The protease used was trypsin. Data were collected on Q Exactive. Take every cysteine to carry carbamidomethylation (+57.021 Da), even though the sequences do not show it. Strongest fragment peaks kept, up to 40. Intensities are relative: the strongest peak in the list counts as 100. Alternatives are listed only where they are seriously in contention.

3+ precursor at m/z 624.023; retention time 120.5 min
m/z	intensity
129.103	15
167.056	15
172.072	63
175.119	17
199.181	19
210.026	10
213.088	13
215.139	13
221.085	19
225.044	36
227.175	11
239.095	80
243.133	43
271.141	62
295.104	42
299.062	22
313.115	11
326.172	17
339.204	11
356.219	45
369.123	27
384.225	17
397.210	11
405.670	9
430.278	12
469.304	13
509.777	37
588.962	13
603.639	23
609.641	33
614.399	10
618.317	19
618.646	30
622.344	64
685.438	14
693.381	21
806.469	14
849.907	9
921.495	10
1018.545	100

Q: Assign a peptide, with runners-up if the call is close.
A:
1) GNVIIELLPDLAPGHVGR | 99%

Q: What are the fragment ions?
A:
y1 175.119
y6 622.344
y7 693.381
y8 806.469
y9 921.495
y10 1018.545
y10 2+ 509.777
b2 172.072
b3 271.141
b4 384.225
int. LPD 326.172
int. LAPG 339.204
int. IIE 356.219
int. PDLA 397.210
int. IIEL 469.304

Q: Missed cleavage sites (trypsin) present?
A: Zero missed sites.

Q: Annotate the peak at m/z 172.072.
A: m/z 172.072: b2, the first 2 residues (GN), charge 1+.

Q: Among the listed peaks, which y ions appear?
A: y1, y6, y7, y8, y9 and y10.

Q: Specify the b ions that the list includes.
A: b2, b3 and b4.